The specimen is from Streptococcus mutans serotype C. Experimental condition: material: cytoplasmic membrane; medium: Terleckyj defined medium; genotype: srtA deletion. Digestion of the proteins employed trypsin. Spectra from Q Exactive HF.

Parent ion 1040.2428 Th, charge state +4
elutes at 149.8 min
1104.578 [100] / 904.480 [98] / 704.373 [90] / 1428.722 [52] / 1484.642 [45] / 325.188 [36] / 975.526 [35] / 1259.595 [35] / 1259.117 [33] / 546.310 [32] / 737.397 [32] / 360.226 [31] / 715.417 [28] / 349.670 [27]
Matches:
1. VFVDYLNNC[+57.0215]TEEVILDDQGWGDFPVQEASLSAWVNK, 90%
Mods: carbamidomethylation on C9
Elemental formula: C187H273N45O61S
Calculated monoisotopic mass: 4156.9364 Da
Precursor error: +1.4 ppm
Matched intensity: 82%
Measured neutral mass: 4156.942 Da
Order not shown by the fragments: V1-L6, N7-E12, V13-F23, P24-Q26, S29-L30, S31-A32, V34-K36
Explained peaks: 325.188: int. PVQ, 360.226: y3, 546.310: y4, 704.373: y6, 737.397: b6, 904.480: y8, 975.526: y9, 1104.578: y10, 1428.722: y13, 1484.642: b12